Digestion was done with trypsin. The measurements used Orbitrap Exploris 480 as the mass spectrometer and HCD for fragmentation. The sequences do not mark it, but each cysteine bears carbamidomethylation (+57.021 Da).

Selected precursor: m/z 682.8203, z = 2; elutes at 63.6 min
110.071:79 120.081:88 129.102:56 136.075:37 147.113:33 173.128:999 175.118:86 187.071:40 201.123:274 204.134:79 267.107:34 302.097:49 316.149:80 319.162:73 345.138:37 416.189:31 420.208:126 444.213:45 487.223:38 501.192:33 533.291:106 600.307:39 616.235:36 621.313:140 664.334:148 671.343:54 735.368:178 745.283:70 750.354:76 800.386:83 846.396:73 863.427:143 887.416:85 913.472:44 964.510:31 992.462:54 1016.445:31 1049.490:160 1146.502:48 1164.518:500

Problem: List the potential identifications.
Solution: SIDGEQAMLTDGK
Confidence: very strong
Runners-up: none close

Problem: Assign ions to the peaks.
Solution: y1-H2O = 129.102, y1 = 147.113, a2 = 173.128, internal GE = 187.071, b2 = 201.123, y2 = 204.134, internal DGE = 302.097, b3 = 316.149, y3 = 319.162, y4 = 420.208, y5 = 533.291, y6 = 664.334, y7 = 735.368, y8-NH3 = 846.396, y8 = 863.427, y9 = 992.462, y10 = 1049.490, y11-H2O = 1146.502, y11 = 1164.518
Apparently also in the isolation window: SDFEHEPYWR (2+, m/z 683.29): y1 = 175.118, b5 = 616.235, y4 = 621.313, y5 = 750.354, y6 = 887.416